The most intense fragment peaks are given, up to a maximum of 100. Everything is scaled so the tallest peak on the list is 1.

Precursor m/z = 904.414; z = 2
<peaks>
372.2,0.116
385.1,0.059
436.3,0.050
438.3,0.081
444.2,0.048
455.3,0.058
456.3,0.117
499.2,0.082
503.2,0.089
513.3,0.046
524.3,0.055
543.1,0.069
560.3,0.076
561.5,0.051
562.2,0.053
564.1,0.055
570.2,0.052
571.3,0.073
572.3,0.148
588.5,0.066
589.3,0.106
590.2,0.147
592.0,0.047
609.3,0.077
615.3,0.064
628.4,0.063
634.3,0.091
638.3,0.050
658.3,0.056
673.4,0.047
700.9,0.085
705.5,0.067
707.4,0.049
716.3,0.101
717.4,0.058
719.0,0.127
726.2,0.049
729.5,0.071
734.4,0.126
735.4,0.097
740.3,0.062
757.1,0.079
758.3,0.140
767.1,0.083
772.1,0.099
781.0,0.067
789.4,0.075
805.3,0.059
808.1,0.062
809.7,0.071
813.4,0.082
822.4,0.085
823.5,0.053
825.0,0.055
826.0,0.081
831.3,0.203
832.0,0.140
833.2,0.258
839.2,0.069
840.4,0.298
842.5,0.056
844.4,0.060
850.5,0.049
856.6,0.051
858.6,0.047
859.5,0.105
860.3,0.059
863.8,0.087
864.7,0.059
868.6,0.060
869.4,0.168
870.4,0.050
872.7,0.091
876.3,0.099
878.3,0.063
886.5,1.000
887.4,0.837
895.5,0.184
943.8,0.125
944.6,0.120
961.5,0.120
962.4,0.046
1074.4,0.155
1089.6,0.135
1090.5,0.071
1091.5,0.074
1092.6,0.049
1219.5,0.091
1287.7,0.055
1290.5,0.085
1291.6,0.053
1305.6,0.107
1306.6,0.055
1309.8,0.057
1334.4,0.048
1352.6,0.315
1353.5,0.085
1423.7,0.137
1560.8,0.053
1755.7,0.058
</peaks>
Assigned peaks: 385.1 [y3 +HTK]; 456.3 [y4 +A]; 571.3 [y5 +D]; 734.4 [y6 +Y]; 961.5 [y8 +QV]; 1089.6 [y9 +K]; 1305.6 [y11 +SE]; 719.0 [y12²⁺ +M]; 372.2 [b3 +(ac)-AEE]; 503.2 [b4 +M]; 590.2 [b5 +S]; 1074.4 [b9]; 1352.6 [b11 +YD]; 1423.7 [b12 +A]; 1560.8 [b13 +H]; 438.3 [y4-H2O]; 716.3 [y6-H2O]; 1287.7 [y11-H2O]; 572.3 [b5-H2O]; 1219.5 [b10-H2O]; 562.2 [a5]; 895.5 [precursor-H2O²⁺]; 962.4 [y8 M+1]; 1090.5 [y9 M+1]; 1306.6 [y11 M+1]; 1353.5 [b11 M+1]
First choice: (ac)-AEEMSEKQVYDAHTK - 99%
Elemental formula: C76H118N20O29S; Explained intensity: 27%; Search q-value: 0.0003; Protein: Caveolin-1 (CAV1, P33724); Protein positions: 33-47; Protein's organism: Canis lupus; Precursor neutral mass: 1806.813 Da; Residues whose order the peaks leave open: A1-E3, Q8-V9, T14-K15

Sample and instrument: Sample organism: Canis lupus familiaris. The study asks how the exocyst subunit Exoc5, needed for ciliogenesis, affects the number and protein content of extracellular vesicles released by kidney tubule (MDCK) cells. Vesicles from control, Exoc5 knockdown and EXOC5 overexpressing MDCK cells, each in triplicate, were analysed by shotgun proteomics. Recorded for this sample: strain: MDCK; material: extracellular vesicles from conditioned medium; medium: MEM with 5% exosome-depleted FBS; extract: ultracentrifugation pellet, tryptic digest. Digestion: trypsin. Instrument for these spectra: LTQ Orbitrap Elite. Fragment masses are of low resolution, good to about 0.5 m/z.